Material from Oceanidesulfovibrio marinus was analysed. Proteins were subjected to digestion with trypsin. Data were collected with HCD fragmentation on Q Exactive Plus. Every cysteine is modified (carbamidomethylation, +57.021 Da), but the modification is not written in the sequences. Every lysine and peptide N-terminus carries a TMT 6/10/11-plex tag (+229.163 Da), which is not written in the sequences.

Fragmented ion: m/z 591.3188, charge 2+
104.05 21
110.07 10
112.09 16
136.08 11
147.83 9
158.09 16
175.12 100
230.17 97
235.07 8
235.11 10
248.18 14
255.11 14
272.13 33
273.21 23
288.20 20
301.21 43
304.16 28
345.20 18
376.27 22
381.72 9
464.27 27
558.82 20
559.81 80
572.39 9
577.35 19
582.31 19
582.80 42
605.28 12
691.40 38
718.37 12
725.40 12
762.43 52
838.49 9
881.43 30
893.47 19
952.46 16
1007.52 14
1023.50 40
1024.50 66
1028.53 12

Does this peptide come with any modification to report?
None.

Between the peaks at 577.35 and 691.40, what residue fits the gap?
The gap is 114.05, which matches asparagine (N), residue mass 114.04.

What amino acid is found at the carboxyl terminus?
Arginine, symbol R.

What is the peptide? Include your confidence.
AYLNAMNR
Probability correct: 0.99

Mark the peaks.
175.12 = y1 +R, 605.28 = y5, 718.37 = y6 +L, 881.43 = y7 +Y, 301.21 = b1 +A, 464.27 = b2 +Y, 577.35 = b3 +L, 691.40 = b4 +N, 762.43 = b5 +A, 893.47 = b6 +M, 1007.52 = b7 +N, 158.09 = y1-NH3, 272.13 = y2-NH3, 273.21 = a1, 582.31 = p-H2O^2+, 582.80 = p-NH3^2+, 104.05 = imm(M), 112.09 = imm(R-NH3), 136.08 = imm(Y), 230.17 = intact tag